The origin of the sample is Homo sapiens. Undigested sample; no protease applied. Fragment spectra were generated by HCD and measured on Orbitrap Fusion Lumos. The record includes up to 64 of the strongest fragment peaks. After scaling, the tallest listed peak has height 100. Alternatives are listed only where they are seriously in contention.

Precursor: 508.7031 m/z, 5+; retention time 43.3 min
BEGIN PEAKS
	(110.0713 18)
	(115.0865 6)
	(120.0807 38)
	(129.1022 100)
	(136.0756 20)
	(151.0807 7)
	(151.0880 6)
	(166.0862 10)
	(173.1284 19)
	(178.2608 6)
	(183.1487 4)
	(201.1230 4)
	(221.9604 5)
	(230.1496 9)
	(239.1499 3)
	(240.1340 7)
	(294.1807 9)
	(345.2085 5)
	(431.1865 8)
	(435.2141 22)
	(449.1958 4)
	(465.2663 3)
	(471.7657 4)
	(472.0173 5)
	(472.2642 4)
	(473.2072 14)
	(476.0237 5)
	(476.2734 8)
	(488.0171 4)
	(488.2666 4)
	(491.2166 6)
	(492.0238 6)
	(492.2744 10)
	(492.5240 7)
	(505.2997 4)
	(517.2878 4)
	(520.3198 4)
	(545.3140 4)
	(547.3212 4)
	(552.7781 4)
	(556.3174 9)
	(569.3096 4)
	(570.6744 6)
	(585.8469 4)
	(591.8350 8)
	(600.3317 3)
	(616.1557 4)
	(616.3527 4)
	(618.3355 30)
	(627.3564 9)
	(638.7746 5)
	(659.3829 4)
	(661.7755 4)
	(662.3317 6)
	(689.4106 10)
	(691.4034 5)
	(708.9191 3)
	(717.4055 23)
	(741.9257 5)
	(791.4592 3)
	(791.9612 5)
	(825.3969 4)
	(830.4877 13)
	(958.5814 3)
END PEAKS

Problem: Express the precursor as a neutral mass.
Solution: 2538.479 Da; that is (m/z − 1.00728) times 5.

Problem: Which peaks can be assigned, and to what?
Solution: 120.0807 immonium F, 618.3355 b5, 717.4055 b6, 173.1284 a2, 830.4877 b7, 166.0862 y1, 689.4106 a6, 294.1807 y2, 627.3564 y11(2+), 556.3174 y9(2+), 591.8350 y10(2+), 570.6744 y15(3+), 691.4034 y12(2+), 741.9257 y13(2+), 791.9612 y14(2+) isotope, 569.3096 y4, 505.2997 precursor-NH3(5+), 201.1230 b2, 520.3198 b9-H2O(2+), 517.2878 int(VRFN), 791.4592 y14(2+), 958.5814 b8, 600.3317 b5-H2O

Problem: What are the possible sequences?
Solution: TVRFNVLKVTKAAGTKKQFQKF (prob. 99%)

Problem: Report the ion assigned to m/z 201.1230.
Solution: The ion b2 accounts for m/z 201.1230: the first 2 residues (TV), charge 1+.

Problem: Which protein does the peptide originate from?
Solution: Small ribosomal subunit protein uS17 (RPS11, P62280), residues 137 to 158.